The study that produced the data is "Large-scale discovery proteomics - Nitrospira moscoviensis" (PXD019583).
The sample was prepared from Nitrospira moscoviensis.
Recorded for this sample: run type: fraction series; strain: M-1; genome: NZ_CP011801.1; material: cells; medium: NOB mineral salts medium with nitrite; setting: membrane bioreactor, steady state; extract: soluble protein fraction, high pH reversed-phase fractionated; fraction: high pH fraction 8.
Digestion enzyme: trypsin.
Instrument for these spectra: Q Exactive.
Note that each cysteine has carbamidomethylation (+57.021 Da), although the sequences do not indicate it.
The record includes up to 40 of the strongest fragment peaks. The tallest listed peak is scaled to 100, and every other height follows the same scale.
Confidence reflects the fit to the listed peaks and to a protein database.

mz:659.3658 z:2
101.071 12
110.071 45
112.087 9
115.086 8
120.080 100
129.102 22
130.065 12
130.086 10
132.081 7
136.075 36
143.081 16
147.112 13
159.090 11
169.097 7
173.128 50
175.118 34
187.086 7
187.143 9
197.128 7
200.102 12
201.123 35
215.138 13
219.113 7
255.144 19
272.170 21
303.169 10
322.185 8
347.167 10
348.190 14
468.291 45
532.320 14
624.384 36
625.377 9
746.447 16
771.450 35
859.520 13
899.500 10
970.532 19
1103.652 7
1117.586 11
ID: SLFAQFGVPVPR
Confidence: 99%
Competing matches: none
Monoisotopic mass: 1316.7241 Da | Share of listed intensity explained: 61% | Cleavages seen: 8 of 11 | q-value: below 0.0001 | From protein: Succinate--CoA ligase [ADP-forming] subunit beta (sucC, A0A0K2G945) | Position in protein: 10-21 | Organism: Nitrospira moscoviensis | Order not shown by the fragments: S1-L2, G7-V8, P9-V10
What each peak is: 120.08 F immonium, 173.13 a2+, 468.29 y4+, 624.38 y6+, 201.12 b2+, 771.45 y7+, 175.12 y1+, 272.17 y2+, 255.14 y2-NH3+, 970.53 y9+, 348.19 b3+, 101.07 Q immonium, 200.10 int AQ, 899.50 y8+, 347.17 int FAQ, 112.09 R-NH3 immonium, 219.11 int FA, 197.13 int VP